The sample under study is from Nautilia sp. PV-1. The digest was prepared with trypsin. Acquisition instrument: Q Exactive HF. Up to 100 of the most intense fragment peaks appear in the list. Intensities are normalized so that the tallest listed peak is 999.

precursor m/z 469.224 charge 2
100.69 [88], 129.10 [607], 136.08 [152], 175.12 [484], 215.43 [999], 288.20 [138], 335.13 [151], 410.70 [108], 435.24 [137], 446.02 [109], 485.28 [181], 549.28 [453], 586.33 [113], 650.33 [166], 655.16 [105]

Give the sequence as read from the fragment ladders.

With a charge of 2+, the precursor at m/z 469.224 amounts to 936.433 Da as a neutral molecule.

y ions: C-terminus first, starting mass water plus a proton (19.018):
y1 175.12: +156.10 = R
y2 288.20: +113.08 = L/I
y3 435.24: +147.04 = M(+15.99)
y4 549.28: +114.04 = N
y5 650.33: +101.05 = T
Remainder from the last y ion to MH+: 287.11 = possibly T + W (order not shown)

Putting the steps together: [287.11]TNM(ox)LR. This is not a full sequence. L is written for L/I.

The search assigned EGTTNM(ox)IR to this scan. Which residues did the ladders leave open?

EGT weighs 287.112, for the gap of 287.11.
Its calculated mass is 936.433 Da, and the precursor gives 936.433.

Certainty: 0.99
Peak annotations: 175.12 [y1], 288.20 [y2], 435.24 [y3], 549.28 [y4], 650.33 [y5], 485.28 [y4-CH4SO], 586.33 [y5-CH4SO]